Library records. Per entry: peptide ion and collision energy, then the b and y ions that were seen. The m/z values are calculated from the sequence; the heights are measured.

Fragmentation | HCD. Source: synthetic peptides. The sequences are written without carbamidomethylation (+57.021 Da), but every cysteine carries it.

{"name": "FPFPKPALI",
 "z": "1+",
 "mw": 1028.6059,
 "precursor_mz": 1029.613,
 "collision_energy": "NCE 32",
 "masses": [245.128, 245.186, 392.197, 413.276, 489.250, 617.345, 638.424],
 "heights": [71, 26, 17, 100, 11, 12, 44],
 "ion": ["b2", "y2", "b3", "y4", "b4", "b5", "y6"]}

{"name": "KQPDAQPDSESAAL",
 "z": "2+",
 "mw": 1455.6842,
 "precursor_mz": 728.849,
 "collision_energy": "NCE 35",
 "masses": [132.102, 203.139, 257.161, 274.176, 361.208, 469.241, 484.228, 540.278, 592.265, 627.784, 668.336, 789.362, 880.416, 967.448, 1096.491, 1183.523, 1254.560],
 "heights": [45, 66, 22, 6, 3, 8, 8, 15, 9, 6, 100, 24, 24, 12, 12, 8, 10],
 "ion": ["y1", "y2", "b2", "y3", "y4", "b4", "b9^2", "b5", "b11^2", "b12^2", "b6", "y8", "b8", "b9", "b10", "b11", "b12"]}

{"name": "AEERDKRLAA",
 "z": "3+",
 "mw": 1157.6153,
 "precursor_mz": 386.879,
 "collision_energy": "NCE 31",
 "masses": [161.092, 201.087, 415.254, 479.775, 499.773, 535.291, 544.296, 558.372],
 "heights": [8, 8, 20, 72, 15, 36, 100, 26],
 "ion": ["y2", "b2", "y7^2", "y8^2", "b8^2", "b9^2", "y9^2", "y5"]}

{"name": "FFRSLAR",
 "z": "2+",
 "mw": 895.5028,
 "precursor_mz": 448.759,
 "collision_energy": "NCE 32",
 "masses": [175.119, 246.156, 295.144, 301.690, 326.184, 359.240, 375.224, 446.272, 451.245, 538.277, 602.373, 651.361, 722.398],
 "heights": [100, 13, 11, 13, 1, 13, 17, 77, 13, 9, 3, 27, 56],
 "ion": ["y1", "y2", "b2", "y5^2", "b5^2", "y3", "y6^2", "y4", "b3", "b4", "y5", "b5", "b6"]}

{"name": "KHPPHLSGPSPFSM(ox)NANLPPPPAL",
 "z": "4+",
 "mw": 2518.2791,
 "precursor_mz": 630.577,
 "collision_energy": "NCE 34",
 "masses": [132.102, 203.139, 266.161, 299.166, 300.192, 346.854, 355.708, 379.205, 397.245, 399.224, 427.735, 494.297, 506.250, 519.778, 544.265, 567.944, 591.350, 605.958, 641.838, 643.653, 676.004, 685.354, 710.410, 758.872, 815.893, 851.412, 854.463, 908.433, 964.975, 1013.502],
 "heights": [67, 10, 42, 6, 42, 2, 7, 2, 86, 5, 6, 49, 5, 46, 21, 23, 100, 24, 28, 55, 9, 18, 4, 15, 12, 12, 3, 26, 13, 3],
 "ion": ["y1", "y2", "b2", "b5^2", "y3", "b10^3", "b6^2", "b11^3", "y4", "b7^2", "b8^2", "y5", "b14^3", "b10^2", "b15^3", "b16^3", "y6", "b17^3", "b12^2", "b18^3", "b19^3", "b13^2", "b6", "b14^2", "b15^2", "b16^2", "b8", "b17^2", "b18^2", "b19^2"]}

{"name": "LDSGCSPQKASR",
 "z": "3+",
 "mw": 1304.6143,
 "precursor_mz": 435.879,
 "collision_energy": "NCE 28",
 "masses": [229.118, 333.188, 343.701, 387.217, 467.232, 495.743, 539.259, 596.772, 686.394, 773.426],
 "heights": [16, 5, 5, 8, 12, 20, 100, 92, 18, 9],
 "ion": ["b2", "y3", "y6^2", "y7^2", "y8^2", "y9^2", "y10^2", "y11^2", "y6", "y7"]}

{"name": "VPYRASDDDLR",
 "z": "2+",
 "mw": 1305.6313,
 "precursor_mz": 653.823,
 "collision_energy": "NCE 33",
 "masses": [175.119, 288.203, 403.230, 516.293, 518.257, 604.289, 789.389, 791.353, 904.416, 947.454, 1019.443],
 "heights": [17, 100, 5, 3, 6, 5, 17, 6, 13, 5, 64],
 "ion": ["y1", "y2", "y3", "b4", "y4", "y10^2", "b7", "y7", "b8", "y8", "b9"]}

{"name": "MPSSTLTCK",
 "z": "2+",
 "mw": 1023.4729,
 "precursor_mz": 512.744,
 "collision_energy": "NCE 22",
 "masses": [147.113, 229.101, 307.143, 316.133, 398.697, 403.165, 408.191, 447.223, 521.275, 617.296, 622.323, 709.355, 718.344, 796.387, 878.375, 893.440],
 "heights": [3, 11, 2, 4, 3, 2, 4, 100, 3, 1, 6, 8, 1, 33, 1, 52],
 "ion": ["y1", "b2", "y2", "b3", "y7^2", "b4", "y3", "y8^2", "y4", "b6", "y5", "y6", "b7", "y7", "b8", "y8"]}

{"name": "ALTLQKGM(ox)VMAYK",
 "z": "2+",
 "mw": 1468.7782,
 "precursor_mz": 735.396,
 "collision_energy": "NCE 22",
 "masses": [147.113, 286.176, 527.319, 545.293, 580.812, 592.812, 643.336, 815.379, 943.474, 1071.533, 1160.617, 1323.680],
 "heights": [23, 27, 30, 20, 20, 25, 69, 100, 58, 37, 19, 26],
 "ion": ["y1", "b3", "b5", "b10^2", "b11^2", "y10^2", "y11^2", "y7", "y8", "y9", "b11", "b12"]}

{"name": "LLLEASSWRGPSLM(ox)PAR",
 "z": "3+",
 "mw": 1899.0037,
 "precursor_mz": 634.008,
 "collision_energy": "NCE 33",
 "masses": [175.119, 227.175, 340.259, 343.209, 469.302, 637.327, 649.349, 680.843, 690.360, 716.362, 780.883, 787.413, 837.425, 844.435, 893.967],
 "heights": [24, 83, 4, 5, 5, 9, 19, 35, 5, 78, 69, 8, 100, 8, 18],
 "ion": ["y1", "b2", "b3", "y3", "b4", "y11^2", "b12^2", "y12^2", "y6", "y13^2", "y14^2", "y7", "y15^2", "y8", "y16^2"]}

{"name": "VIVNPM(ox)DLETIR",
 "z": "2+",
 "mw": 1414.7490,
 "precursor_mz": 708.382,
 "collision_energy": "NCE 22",
 "masses": [175.119, 213.160, 288.203, 312.228, 389.251, 426.271, 447.223, 495.750, 518.293, 523.324, 552.771, 602.306, 631.377, 658.848, 670.359, 746.404, 785.386, 893.440, 898.470, 990.492, 1027.513, 1104.535, 1128.561, 1203.604, 1241.645, 1316.688],
 "heights": [8, 73, 3, 31, 9, 37, 1, 100, 8, 1, 51, 61, 5, 7, 1, 4, 1, 3, 2, 98, 2, 51, 1, 32, 1, 1],
 "ion": ["y1", "b2", "y2", "b3", "y3", "b4", "y7^2", "y8^2", "y4", "b5", "y9^2", "y10^2", "y5", "y11^2", "b6", "y6", "b7", "y7", "b8", "y8", "b9", "y9", "b10", "y10", "b11", "y11"]}

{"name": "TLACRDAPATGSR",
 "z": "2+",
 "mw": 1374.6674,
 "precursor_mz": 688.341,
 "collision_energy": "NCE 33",
 "masses": [175.119, 215.139, 319.172, 420.220, 545.757, 588.310, 602.308, 637.817, 659.347, 717.335, 774.374, 788.372, 956.462, 1057.510, 1114.531, 1201.563],
 "heights": [31, 30, 7, 6, 9, 38, 8, 8, 100, 72, 35, 28, 18, 7, 11, 16],
 "ion": ["y1", "b2", "y3", "y4", "y10^2", "y6", "b5", "y12^2", "y7", "b6", "y8", "b7", "b9", "b10", "b11", "b12"]}

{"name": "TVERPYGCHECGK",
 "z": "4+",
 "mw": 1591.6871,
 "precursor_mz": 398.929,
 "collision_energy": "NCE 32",
 "masses": [147.113, 201.123, 204.134, 315.637, 364.165, 395.652, 421.850, 464.864, 493.208, 497.887, 554.221, 630.266, 632.271, 696.793, 847.319],
 "heights": [19, 9, 18, 17, 24, 6, 7, 100, 22, 56, 5, 14, 13, 7, 6],
 "ion": ["y1", "b2", "y2", "y5^2", "y3", "y6^2", "y10^3", "y11^3", "y4", "y12^3", "y9^2", "y5", "y10^2", "y11^2", "y7"]}

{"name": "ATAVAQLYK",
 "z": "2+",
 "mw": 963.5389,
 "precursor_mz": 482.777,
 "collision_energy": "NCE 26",
 "masses": [147.113, 173.092, 244.129, 310.176, 311.682, 343.198, 361.216, 396.734, 414.235, 423.260, 447.258, 542.293, 551.319, 622.356, 655.377, 721.424, 792.461, 818.441, 893.509],
 "heights": [6, 39, 7, 10, 1, 5, 3, 3, 1, 7, 6, 1, 10, 70, 1, 52, 100, 1, 7],
 "ion": ["y1", "b2", "b3", "y2", "y5^2", "b4", "y6^2", "y7^2", "b5", "y3", "y8^2", "b6", "y4", "y5", "b7", "y6", "y7", "b8", "y8"]}